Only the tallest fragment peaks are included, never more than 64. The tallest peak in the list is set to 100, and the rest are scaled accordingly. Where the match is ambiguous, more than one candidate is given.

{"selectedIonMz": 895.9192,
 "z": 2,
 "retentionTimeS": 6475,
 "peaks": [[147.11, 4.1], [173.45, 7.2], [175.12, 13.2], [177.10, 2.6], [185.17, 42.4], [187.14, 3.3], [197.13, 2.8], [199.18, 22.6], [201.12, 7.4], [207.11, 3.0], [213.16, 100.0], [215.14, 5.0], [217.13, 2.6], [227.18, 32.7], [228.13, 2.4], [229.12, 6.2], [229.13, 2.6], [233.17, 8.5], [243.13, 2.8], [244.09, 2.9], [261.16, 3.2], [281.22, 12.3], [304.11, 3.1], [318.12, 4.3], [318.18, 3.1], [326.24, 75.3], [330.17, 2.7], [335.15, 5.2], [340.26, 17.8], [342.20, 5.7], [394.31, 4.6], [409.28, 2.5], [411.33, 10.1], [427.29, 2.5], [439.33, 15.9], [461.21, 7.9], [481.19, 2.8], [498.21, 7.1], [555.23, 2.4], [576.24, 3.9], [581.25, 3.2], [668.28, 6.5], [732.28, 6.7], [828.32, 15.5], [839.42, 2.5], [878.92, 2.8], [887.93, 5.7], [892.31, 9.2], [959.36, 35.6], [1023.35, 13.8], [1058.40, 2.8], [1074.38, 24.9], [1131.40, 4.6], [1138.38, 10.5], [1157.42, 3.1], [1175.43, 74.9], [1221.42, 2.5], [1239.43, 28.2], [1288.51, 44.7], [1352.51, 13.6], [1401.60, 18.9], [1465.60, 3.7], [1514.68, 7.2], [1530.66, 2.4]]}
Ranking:
1) VLLLITDMC(cam)SM(ox)YC(cam)R, probability 99%
PTMs: carbamidomethylation on C9, oxidation on M11 and carbamidomethylation on C13
Elemental formula: C75H127N19O23S4
Error: +0.2 ppm
Share of listed intensity explained: 85%
Organism: Fusobacterium nucleatum
What each peak is: 213.16 -> b(2); 326.24 -> b(3); 1175.43 -> y(9)-CH4SO; 1288.51 -> y(10)-CH4SO; 185.17 -> a(2); 959.36 -> y(7)-CH4SO; 227.18 -> int(LL); 1239.43 -> y(9); 1074.38 -> y(8)-CH4SO; 199.18 -> int(LL-CO); 1401.60 -> y(11)-CH4SO; 340.26 -> int(LLL); 439.33 -> b(4); 828.32 -> y(6)-CH4SO; 1023.35 -> y(7); 1352.51 -> y(10); 175.12 -> y(1); 1138.38 -> y(8); 411.33 -> a(4); 892.31 -> y(6); 461.21 -> int(ITDM); 1514.68 -> y(12)-CH4SO; 498.21 -> y(3); 732.28 -> y(5); 668.28 -> y(5)-CH4SO; 335.15 -> y(2); 215.14 -> int(IT); 318.12 -> y(2)-NH3; 1465.60 -> y(11); 187.14 -> int(IT-CO); 581.25 -> y(4)-CH4SO; 197.13 -> int(IT-H2O); 481.19 -> y(3)-NH3; 330.17 -> int(ITD); 1221.42 -> y(9)-H2O

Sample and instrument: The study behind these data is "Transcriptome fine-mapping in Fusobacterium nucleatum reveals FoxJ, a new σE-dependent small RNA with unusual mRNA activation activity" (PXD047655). Sample: Fusobacterium nucleatum subsp. nucleatum ATCC 23726. Sample details: strain: ATCC 23726; material: cells; genome: NZ_CP028109.1. Digestion was done with trypsin. Fragmentation by HCD; spectra measured on Orbitrap Fusion.